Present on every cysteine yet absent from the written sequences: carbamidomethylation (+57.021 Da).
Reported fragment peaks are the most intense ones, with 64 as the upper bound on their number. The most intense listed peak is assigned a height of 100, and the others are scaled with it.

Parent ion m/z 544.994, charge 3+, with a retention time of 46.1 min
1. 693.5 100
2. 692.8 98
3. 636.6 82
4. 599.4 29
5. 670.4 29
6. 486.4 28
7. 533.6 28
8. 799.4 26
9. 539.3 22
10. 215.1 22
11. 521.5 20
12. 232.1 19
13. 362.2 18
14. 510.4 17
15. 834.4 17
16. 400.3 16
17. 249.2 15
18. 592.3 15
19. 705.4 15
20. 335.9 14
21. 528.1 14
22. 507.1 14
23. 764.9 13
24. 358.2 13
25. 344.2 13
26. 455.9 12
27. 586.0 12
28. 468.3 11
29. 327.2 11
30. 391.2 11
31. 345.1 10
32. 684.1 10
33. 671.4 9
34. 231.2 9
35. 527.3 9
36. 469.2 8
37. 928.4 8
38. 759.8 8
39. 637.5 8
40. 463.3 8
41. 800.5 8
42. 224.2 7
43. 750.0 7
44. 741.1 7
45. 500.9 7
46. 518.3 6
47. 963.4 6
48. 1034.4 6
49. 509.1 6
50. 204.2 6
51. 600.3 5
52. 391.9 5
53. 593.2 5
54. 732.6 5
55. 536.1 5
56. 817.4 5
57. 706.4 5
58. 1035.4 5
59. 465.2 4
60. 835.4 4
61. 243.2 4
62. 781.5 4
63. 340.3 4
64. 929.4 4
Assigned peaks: [(224.2, "y2"), (232.1, "b2-NH3 or b4 2+"), (249.2, "b2"), (335.9, "y6 2+"), (340.3, "y3-H2O"), (344.2, "b3-H2O"), (358.2, "y3"), (362.2, "b3"), (391.2, "y7-H2O 2+ or y10 3+"), (400.3, "y7 2+"), (463.3, "b4"), (468.3, "y4-H2O"), (486.4, "y4"), (507.1, "y13 3+"), (518.3, "b9 2+"), (521.5, "y9 2+"), (539.3, "parent-H2O 3+"), (586.0, "y10 2+"), (592.3, "b5"), (593.2, "b5 isotope"), (599.4, "y5"), (600.3, "y5 isotope"), (636.6, "y11 2+"), (670.4, "y6"), (671.4, "y6 isotope"), (692.8, "y12 2+"), (705.4, "b6 or b12 2+"), (759.8, "y13 2+"), (781.5, "y7-H2O"), (799.4, "y7"), (800.5, "y7 isotope"), (817.4, "b7-NH3"), (834.4, "b7"), (835.4, "b7 isotope"), (928.4, "y8"), (929.4, "y8 isotope"), (963.4, "b8"), (1034.4, "b9"), (1035.4, "b9 isotope")]
Possible peptides:
1. NK[Label:13C(6)]LTELEEALQK[Label:13C(6)]AK[Label:13C(6)] 99%
Mods: a heavy SILAC label on K2, a heavy SILAC label on K12 and a heavy SILAC label on K14 | Formula: C52[13C]18H123N19O24 | Monoisotopic mass: 1631.9592 Da | Intensity explained: 66% | Measured neutral mass: 1631.960 Da

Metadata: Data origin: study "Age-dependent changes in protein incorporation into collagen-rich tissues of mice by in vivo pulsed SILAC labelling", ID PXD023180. Species sampled: Mus musculus. The sample: treatment: pulsed SILAC heavy lysine diet. The protease used was trypsin. Fragmentation by CID. The fragment scans are low resolution (about ±0.5 m/z).